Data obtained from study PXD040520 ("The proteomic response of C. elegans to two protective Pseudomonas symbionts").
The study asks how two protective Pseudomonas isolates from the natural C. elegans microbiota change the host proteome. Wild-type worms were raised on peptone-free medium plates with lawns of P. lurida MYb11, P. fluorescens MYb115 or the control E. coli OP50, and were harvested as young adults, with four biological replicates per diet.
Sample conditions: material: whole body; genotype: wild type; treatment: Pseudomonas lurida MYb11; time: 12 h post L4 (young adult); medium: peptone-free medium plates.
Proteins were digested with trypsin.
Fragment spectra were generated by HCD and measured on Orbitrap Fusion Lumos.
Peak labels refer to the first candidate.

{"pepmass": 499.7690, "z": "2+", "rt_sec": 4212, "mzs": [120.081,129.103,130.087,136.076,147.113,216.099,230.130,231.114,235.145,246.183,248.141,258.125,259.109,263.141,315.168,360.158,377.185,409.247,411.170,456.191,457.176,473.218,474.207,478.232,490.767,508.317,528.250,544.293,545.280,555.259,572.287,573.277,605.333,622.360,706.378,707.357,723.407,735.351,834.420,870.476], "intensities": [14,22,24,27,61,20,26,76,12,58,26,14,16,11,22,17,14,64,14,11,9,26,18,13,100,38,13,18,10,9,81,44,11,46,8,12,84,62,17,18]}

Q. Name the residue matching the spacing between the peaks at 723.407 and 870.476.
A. It works out to 147.069, which fits phenylalanine (F) (residue mass 147.068).

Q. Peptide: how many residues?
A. Peptide length = 8 residues.

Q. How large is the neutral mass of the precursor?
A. 997.523 Da; that is (m/z − 1.00728) times 2.

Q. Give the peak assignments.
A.
- y1 +K, 147.11
- y2 +V, 246.18
- y3 +Y, 409.25
- y4 +V, 508.32
- y5 +N, 622.36
- y6 +T, 723.41
- y7 +F, 870.48
- b3 +QFT, 377.19
- y1-H2O, 129.10
- y1-NH3, 130.09
- y5-NH3, 605.33
- y6-NH3, 706.38
- b2-H2O, 258.13
- b2-NH3, 259.11
- b3-NH3, 360.16
- b4-H2O, 473.22
- b5-H2O, 572.29
- b6-H2O, 735.35
- b7-H2O, 834.42
- a2, 248.14
- p-H2O 2+, 490.77
- internal-TN, 216.10
- internal-VY-CO, 235.15
- internal-VY, 263.14
- internal-TNV, 315.17
- internal-TNVY, 478.23
- imm(F), 120.08
- imm(Y), 136.08

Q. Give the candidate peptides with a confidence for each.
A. QFTNVYVK
Estimated probability: 0.99

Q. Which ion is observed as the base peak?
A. You are looking at p-H2O 2+ at m/z 490.767, which corresponds to the whole peptide after loss of water.

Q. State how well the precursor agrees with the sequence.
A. The calculated m/z equals 499.7689; accordingly, the error equals +0.2 ppm.